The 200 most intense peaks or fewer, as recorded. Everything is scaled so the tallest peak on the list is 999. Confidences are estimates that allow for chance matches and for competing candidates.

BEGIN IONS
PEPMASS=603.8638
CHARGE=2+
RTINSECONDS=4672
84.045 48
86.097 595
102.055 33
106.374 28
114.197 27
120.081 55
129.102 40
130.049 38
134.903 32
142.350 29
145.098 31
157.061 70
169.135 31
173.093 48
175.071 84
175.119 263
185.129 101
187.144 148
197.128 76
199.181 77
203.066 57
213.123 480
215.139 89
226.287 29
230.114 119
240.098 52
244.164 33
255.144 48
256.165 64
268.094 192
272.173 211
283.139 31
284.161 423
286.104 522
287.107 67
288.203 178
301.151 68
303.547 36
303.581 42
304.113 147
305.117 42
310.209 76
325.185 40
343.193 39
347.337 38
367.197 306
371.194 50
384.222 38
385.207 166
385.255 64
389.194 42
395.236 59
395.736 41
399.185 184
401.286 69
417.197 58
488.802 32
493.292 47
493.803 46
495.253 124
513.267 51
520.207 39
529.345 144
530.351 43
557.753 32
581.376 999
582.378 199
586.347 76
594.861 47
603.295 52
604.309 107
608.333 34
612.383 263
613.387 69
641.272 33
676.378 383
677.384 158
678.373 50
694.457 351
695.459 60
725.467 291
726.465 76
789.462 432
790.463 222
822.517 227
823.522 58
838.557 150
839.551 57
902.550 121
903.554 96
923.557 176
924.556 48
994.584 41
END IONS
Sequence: (+27.99)-ALATQLPVLPR
Confidence in the match: 90%
Chemical formula: C55H95N15O15 | Monoisotopic mass: 1205.7132 Da | Error: -0.1 ppm | Bond coverage: 8 of 10 | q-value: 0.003 | Order taken from the database: A1-L2, P7-V8
Peak labels: y5+ = 581.376, Imm-L/I = 86.097, b2+ = 213.123, b3+ = 284.161, y6+ = 694.457, b4-H2O+ = 367.197, y1+ = 175.119, y7+ = 822.517, y2+ = 272.173, y5+ isotope = 582.378, y8+ = 923.557, b4+ = 385.207, b5-H2O+ = 495.253, internal-TQ = 230.114, a2+ = 185.129, internal-PV = 197.128, internal-ATQ = 301.151, a3+ = 256.165, y3+ = 385.255, y6+ isotope = 695.459, y7+ isotope = 823.522, b5+ = 513.267, y8+ isotope = 924.556, Imm-Q-NH3 = 84.045, y2-NH3+ = 255.144, internal-AT = 173.093, p-H2O++ = 594.861, b6-H2O+ = 608.333, y9-H2O++ = 488.802, internal-ATQ-H2O = 283.139, internal-AT-CO = 145.098, internal-PV-CO = 169.135

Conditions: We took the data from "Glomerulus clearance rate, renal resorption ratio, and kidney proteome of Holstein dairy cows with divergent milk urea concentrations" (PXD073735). In terms of species, the sample is from Bos taurus. Conditions of this sample: strain: German Holstein; material: kidney cortex and medulla; medium: total mixed ration, 15% crude protein. Proteolysis was carried out with trypsin. The instrument used was Q Exactive HF.